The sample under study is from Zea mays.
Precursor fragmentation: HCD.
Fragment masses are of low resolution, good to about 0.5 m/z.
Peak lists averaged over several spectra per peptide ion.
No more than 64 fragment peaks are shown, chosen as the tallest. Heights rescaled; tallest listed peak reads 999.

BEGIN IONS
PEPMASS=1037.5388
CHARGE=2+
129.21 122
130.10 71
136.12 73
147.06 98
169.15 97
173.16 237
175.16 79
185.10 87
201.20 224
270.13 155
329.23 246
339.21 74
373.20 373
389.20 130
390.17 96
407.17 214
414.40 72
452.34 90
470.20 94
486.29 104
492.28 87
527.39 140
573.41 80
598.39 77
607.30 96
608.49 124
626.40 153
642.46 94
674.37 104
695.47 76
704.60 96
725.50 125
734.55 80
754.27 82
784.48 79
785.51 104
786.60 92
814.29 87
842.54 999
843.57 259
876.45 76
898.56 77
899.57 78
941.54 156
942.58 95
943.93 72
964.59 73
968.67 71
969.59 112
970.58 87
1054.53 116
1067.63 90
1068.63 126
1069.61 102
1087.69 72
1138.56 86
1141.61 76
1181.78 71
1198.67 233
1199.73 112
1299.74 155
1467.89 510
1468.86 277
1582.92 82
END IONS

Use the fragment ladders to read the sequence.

The precursor m/z of 1037.5388 at charge 2+ translates to a neutral mass of 2073.063 Da.

y series read C-terminus first; origin at water plus a proton (19.018):
y1 147.06: +128.04 = K/Q
y3 373.20: +226.14 = a gap that fits E + P, or L/I + L/I (order open)
y4 486.29: +113.09 = L/I
y5 573.41: +87.12 = S
y6 674.37: +100.96 = T
y8 842.54: +168.17 = a gap that fits A + P (order open)
y9 941.54: +99.00 = V
y10 1054.53: +112.99 = L/I
y11 1141.61: +87.08 = S
y12 1198.67: +57.06 = G
y13 1299.74: +101.07 = T
y15 1467.89: +168.15 = a gap that fits A + P (order open)
y16 1582.92: +115.03 = D
Gap from the last y ion to MH+: 491.15 = a gap, left open

b ions: N-terminus first, starting mass one proton (1.007):
b2 201.20: +200.19 = a gap that fits A + E, or C + P, or L/I + S, or T + V (order open)
b3 329.23: +128.03 = K/Q
b4 492.28: +163.05 = Y
b5 607.30: +115.02 = D
b? 876.45: +269.15 = a gap that fits L/I + R (order open)

Together the steps give <gap 200.19>(K/Q)YD<gap 168.15>TGSLV<gap 168.17>TSL<gap 226.14>(K/Q), with each open stretch written as its mass. Leu and Ile weigh the same, so both are written L.

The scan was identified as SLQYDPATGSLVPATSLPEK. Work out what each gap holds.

Gap 200.19 -> SL (200.116)
Gap 168.15 -> PA (168.090)
Gap 168.17 -> PA (168.090)
Gap 226.14 -> PE (226.095)
The peptide's calculated mass is 2073.063 Da.

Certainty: 0.99
Fragment ions: y(1)-H2O = 129.21; imm. Y = 136.12; y(1) = 147.06; a(2) = 173.16; b(2) = 201.20; b(3) = 329.23; y(3) = 373.20; y(4) = 486.29; b(4) = 492.28; y(5) = 573.41; b(5) = 607.30; y(6) = 674.37; y(15)-H2O²⁺ = 725.50; y(15)²⁺ = 734.55; y(8) = 842.54; y(8) M+1 = 843.57; b(8) = 876.45; y(9) = 941.54; y(9) M+1 = 942.58; y(10) = 1054.53; y(11) = 1141.61; y(12)-NH3 = 1181.78; y(12) = 1198.67; y(12) M+1 = 1199.73; y(13) = 1299.74; y(15) = 1467.89; y(15) M+1 = 1468.86; y(16) = 1582.92